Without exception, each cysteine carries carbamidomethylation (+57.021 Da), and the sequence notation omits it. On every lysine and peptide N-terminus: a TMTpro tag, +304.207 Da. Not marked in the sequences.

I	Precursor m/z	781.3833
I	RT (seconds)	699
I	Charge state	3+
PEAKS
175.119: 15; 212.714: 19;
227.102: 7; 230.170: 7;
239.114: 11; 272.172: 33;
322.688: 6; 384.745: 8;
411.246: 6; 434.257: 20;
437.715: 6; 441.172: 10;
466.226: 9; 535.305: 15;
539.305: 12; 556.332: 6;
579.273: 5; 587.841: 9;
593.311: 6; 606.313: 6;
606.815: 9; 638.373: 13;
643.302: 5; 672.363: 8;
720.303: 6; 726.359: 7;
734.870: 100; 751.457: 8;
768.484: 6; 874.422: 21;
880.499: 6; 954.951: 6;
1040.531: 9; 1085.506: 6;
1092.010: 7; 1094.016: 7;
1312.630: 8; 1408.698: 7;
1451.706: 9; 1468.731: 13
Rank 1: ETHSDGPEQCELVQRPR
Match confidence: 90%
Could also be: nothing close
PTMs: only the fixed ones; Calculated mass: 2341.1405 Da; Precursor mass error: -5.3 ppm; Matched intensity: 80%; Backbone bonds with an ion: 11 of 16; Species: Rattus norvegicus; Precursor neutral mass: 2341.128 Da
Fragment assignments:
mz,ion
175.119,y_1+
227.102,internal PE
239.114,internal TH
272.172,y_2+
384.745,y_6++
411.246,y_3-NH3+
434.257,b_1+
437.715,b_5++
441.172,internal THSD
466.226,b_6++
535.305,b_2+
539.305,y_4-NH3+
556.332,y_4+
579.273,b_8++
593.311,y_9++
638.373,y_5-NH3+
643.302,b_9++
672.363,b_3+
726.359,y_12-NH3++
734.870,y_12++
751.457,y_6-NH3+
768.484,y_6+
874.422,b_5+
880.499,y_7-NH3+
954.951,y_16++
1040.531,y_8-NH3+
1451.706,y_12-NH3+
1468.731,y_12+

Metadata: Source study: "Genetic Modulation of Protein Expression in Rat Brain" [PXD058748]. The material is from Rattus norvegicus. Enzyme used for proteolysis: trypsin. Mass spectrometer: Orbitrap Fusion. Fragmentation method: HCD.